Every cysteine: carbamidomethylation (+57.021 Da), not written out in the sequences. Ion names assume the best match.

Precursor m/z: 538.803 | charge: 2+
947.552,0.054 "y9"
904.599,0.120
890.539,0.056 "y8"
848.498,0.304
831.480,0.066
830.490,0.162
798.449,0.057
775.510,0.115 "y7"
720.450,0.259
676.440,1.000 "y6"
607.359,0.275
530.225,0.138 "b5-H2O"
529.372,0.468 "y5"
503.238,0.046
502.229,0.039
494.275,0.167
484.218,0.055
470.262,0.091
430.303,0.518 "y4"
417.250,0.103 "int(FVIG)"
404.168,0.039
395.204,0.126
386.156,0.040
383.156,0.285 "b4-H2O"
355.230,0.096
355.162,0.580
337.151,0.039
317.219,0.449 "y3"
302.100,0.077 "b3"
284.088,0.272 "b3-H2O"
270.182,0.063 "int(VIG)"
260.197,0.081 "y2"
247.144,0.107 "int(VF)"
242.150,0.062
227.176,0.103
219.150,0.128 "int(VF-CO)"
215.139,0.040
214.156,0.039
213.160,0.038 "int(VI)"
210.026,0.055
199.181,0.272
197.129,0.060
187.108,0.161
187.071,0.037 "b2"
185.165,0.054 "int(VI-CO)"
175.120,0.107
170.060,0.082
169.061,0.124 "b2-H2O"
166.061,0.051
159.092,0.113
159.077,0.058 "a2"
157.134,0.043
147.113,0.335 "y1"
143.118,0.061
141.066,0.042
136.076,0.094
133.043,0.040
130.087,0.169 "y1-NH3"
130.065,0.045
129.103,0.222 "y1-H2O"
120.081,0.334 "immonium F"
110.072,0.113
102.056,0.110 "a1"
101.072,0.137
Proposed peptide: EGDVFVIGLK 99%
Mods: none; Elemental formula: C50H81N11O15; Calculated monoisotopic mass: 1075.5914 Da; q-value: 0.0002; Neutral mass: 1075.591 Da

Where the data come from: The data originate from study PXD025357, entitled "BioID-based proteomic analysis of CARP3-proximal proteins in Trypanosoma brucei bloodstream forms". The sample derives from Trypanosoma brucei. Conditions of this sample: material: cells; time: bloodstream form. Protein cleavage by trypsin. What were the spectra measured on? Q Exactive. Charge deconvolution was applied to those fragments whose charge was readable.